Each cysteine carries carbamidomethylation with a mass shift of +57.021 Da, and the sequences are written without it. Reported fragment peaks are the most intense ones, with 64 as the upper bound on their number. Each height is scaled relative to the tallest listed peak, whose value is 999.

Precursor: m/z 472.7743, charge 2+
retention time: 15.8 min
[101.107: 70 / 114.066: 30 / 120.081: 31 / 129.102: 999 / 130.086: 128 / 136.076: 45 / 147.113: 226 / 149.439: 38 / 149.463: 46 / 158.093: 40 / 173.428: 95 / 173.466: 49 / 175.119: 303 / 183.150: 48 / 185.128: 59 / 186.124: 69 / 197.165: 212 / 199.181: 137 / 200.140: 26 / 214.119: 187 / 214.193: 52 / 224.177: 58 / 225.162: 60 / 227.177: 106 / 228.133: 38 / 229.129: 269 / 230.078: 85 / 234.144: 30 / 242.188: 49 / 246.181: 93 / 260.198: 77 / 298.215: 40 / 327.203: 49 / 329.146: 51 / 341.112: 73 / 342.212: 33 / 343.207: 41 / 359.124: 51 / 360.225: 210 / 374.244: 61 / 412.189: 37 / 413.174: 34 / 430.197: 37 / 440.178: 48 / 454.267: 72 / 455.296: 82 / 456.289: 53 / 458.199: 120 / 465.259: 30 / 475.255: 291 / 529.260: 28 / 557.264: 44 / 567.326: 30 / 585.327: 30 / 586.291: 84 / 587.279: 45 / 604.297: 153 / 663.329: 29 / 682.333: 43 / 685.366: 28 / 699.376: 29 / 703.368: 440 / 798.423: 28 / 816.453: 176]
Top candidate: KIVENDVK [0.90]; else KIVEDNVK [0.10]
Two adjacent residues could be the other way round.
Calculated mass: 943.5338 Da | Error: +0.2 ppm | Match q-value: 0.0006 | From protein: cysteine-S-conjugate beta-lyase (DNF10_05125, A0A323TWX9) | Neutral mass: 943.534 Da
Peak annotations (top candidate): 101.107 = a1+, 129.102 = y1-H2O+, 130.086 = y1-NH3+, 147.113 = y1+, 214.193 = a2+, 224.177 = b2-H2O+, 225.162 = b2-NH3+, 229.129 = y4-H2O++, 242.188 = b2+, 246.181 = y2+, 329.146 = internal-NDV, 341.112 = internal-END-H2O, 359.124 = internal-END, 475.255 = y4+, 567.326 = b5-NH3+, 586.291 = y5-H2O+, 587.279 = y5-NH3+, 604.297 = y5+, 682.333 = b6-NH3+, 685.366 = y6-H2O+, 699.376 = b6+, 703.368 = y6+, 816.453 = y7+

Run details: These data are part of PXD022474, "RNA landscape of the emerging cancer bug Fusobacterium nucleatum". Taxonomy: Fusobacterium nucleatum subsp. nucleatum ATCC 23726. Proteolytic enzyme: trypsin. The measurements used Orbitrap Fusion as the mass spectrometer and HCD for fragmentation.